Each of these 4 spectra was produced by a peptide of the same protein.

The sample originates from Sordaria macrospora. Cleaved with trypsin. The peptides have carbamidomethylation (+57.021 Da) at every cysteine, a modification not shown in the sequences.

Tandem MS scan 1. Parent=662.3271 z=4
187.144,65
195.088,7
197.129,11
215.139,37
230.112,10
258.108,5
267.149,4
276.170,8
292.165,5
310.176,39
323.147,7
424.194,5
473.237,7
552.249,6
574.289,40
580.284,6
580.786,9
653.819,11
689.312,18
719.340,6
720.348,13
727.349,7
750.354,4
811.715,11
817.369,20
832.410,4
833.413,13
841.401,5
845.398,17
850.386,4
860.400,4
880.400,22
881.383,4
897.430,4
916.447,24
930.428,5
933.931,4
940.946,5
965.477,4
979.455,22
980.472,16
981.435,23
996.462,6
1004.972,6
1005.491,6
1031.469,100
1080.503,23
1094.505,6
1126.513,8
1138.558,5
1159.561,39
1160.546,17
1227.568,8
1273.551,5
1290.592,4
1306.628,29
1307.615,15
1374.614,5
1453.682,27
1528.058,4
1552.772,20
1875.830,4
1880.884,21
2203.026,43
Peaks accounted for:
310.176  y2
473.237  y3
574.289  y4
689.312  y5
817.369  y6
916.447  y7
1031.469  y8
1159.561  y9
580.284  y9 2+
1306.628  y10
653.819  y10 2+
1453.682  y11
727.349  y11 2+
1552.772  y12
841.401  y13 2+
1880.884  y15
940.946  y15 2+
1004.972  y16 2+
2203.026  y18
215.139  b2
965.477  b9
1094.505  b10
292.165  y2-H2O
832.410  y13-H2O 2+
996.462  y16-NH3 2+
197.129  b2-H2O
1160.546  b20-NH3 2+
187.144  a2
195.088  int(GH)
230.112  int(TQ)
258.108  int(QE)
276.170  int(FK)
323.147  int(QGH)
424.194  int(TQGH)
Ranked matches:
1. ITTQGHQAQEVFFKDVQDTYYK (very high, 99%)

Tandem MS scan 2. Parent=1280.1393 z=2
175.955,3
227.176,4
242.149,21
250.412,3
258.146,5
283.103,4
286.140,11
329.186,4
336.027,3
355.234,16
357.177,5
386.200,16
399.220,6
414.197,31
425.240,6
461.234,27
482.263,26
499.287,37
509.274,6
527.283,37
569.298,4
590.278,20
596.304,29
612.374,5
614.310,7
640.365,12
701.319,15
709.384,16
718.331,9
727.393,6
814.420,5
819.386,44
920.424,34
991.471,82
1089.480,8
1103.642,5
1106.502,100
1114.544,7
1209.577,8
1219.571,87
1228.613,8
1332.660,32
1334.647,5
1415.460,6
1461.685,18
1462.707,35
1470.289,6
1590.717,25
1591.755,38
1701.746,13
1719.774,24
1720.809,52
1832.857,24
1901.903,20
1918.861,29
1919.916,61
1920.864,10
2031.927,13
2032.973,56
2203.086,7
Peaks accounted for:
461.234  y4
590.278  y5
718.331  y6
819.386  y7
920.424  y8
991.471  y9
1106.502  y10
1219.571  y11
1332.660  y12
1461.685  y13
1719.774  y15
1832.857  y16
1919.916  y17
2032.973  y18
2203.086  y20
286.140  b3
357.177  b4
414.197  b5
527.283  b6
640.365  b7
727.393  b8
386.200  y3-H2O
701.319  y6-NH3
1089.480  y10-NH3
1901.903  y17-H2O
509.274  b6-H2O
709.384  b8-H2O
1209.577  b12-H2O
258.146  a3
499.287  a6
612.374  a7
227.176  int(IL)
242.149  int(AGI)
355.234  int(AGIL)
Ranked matches:
1. LGDAGILSLEEEIIDATTQEGQEK (very high, 99%)

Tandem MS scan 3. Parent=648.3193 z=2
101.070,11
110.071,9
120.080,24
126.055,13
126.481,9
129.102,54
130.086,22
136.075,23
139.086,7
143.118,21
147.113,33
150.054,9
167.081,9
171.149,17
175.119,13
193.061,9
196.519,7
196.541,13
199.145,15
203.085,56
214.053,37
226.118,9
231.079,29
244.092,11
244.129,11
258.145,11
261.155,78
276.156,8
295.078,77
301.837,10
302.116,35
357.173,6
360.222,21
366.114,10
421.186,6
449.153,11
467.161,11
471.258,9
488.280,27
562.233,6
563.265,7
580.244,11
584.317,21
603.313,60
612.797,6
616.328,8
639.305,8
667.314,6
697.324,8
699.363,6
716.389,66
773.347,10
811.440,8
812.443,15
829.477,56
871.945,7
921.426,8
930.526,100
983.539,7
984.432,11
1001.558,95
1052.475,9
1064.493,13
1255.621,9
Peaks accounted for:
147.113  y1
261.155  y2
360.222  y3
488.280  y4
603.313  y5
716.389  y6
829.477  y7
930.526  y8
1001.558  y9
295.078  b2
366.114  b3
467.161  b4
580.244  b5
129.102  y1-H2O
130.086  y1-NH3
244.129  y2-NH3
471.258  y4-NH3
699.363  y6-NH3
812.443  y7-NH3
983.539  y9-H2O
231.079  b2-CH4SO
302.116  b3-CH4SO
449.153  b4-H2O
562.233  b5-H2O
639.305  p-H2O 2+
244.092  int(DQ)
357.173  int(LDQ)
101.070  imm(Q)
Ranked matches:
1. M[+15.9949]M[+15.9949]ATLLDQVNK (very high, 99%)

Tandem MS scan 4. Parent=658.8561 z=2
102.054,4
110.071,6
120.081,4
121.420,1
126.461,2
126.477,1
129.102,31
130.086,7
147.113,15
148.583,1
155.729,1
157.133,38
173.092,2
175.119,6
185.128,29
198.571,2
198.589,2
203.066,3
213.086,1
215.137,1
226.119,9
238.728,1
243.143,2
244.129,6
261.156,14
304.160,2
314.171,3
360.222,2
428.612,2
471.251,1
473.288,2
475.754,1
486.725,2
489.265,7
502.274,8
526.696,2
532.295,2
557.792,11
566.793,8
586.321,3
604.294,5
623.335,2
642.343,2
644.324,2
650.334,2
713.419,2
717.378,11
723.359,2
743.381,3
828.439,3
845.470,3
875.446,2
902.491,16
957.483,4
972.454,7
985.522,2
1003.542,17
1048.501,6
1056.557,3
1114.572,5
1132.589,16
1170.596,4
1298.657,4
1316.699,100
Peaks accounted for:
147.113  y1
261.156  y2
360.222  y3
489.265  y4
604.294  y5
717.378  y6
845.470  y7
902.491  y8
1003.542  y9
502.274  y9 2+
1132.589  y10
566.793  y10 2+
623.335  y11 2+
185.128  b2
314.171  b3
713.419  b7
828.439  b8
957.483  b9
1056.557  b10
1170.596  b11
129.102  y1-H2O
130.086  y1-NH3
243.143  y2-H2O
244.129  y2-NH3
471.251  y4-H2O
985.522  y9-H2O
1114.572  y10-H2O
557.792  y10-H2O 2+
157.133  a2
650.334  p-NH3 2+
1316.699  p
102.054  imm(E)
Ranked matches:
1. ALETGKLDEVNK (very high, 99%)

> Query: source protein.
Hsp90 chaperone protein kinase-targeting subunit (SMACR_01906, A0A8S8ZTC9).

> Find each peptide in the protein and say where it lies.
MMATLLDQVNK (127-137), ITTQGHQAQEVFFKDVQDTYYK (329-350), ALETGKLDEVNK (419-430), LGDAGILSLEEEIIDATTQEGQEK (447-470).

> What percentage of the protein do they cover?
14% of the sequence (69 out of 489 residues).